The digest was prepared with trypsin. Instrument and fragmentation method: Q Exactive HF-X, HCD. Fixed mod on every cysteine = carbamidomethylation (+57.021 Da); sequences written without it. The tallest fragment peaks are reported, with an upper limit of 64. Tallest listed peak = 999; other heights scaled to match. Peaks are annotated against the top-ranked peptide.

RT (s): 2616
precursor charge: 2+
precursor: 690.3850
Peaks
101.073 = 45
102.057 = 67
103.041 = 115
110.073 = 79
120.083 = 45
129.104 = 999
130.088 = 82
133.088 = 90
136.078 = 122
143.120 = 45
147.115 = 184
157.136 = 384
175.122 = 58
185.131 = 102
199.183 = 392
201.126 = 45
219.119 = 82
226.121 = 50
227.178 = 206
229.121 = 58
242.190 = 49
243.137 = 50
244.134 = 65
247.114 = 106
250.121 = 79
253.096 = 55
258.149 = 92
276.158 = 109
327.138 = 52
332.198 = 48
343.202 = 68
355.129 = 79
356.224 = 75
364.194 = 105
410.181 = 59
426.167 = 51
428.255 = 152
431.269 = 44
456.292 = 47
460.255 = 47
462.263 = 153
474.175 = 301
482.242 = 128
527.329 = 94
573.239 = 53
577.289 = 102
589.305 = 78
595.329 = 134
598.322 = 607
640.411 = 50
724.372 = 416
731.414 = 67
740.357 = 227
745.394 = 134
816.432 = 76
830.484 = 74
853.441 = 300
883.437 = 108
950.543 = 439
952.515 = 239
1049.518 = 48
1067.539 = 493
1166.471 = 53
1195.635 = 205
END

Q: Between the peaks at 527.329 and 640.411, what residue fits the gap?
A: A difference of 113.082 is observed; it matches leucine or isoleucine (L/I), residue mass 113.084.

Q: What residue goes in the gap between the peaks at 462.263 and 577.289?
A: The separation is 115.026, consistent with aspartate (D) at residue mass 115.027.

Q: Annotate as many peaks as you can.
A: 102.06 is E immonium, 129.10 is y1-18, 130.09 is y1-17, 136.08 is Y immonium, 147.12 is y1, 157.14 is a2, 185.13 is b2, 201.13 is int. VE-28, 229.12 is int. VE, 242.19 is int. IK, 244.13 is int. KD, 258.15 is y2-18, 276.16 is y2, 343.20 is int. KDV, 428.26 is b4, 462.26 is y4, 527.33 is b5, 577.29 is y5, 598.32 is y10(2+), 640.41 is b6, 740.36 is y6, 853.44 is y7, 952.52 is y8, 1067.54 is y9, 1195.64 is y10

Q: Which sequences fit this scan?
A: AIKDVLYDSVEK
Chance of being right: 99%
Likely interfering peptide: RPNTDELGLEQAGVEVGER [z=3] - 175.12 is y1, 460.26 is y4, 589.31 is y5, 745.39 is y7, 816.43 is y8, 883.44 is b8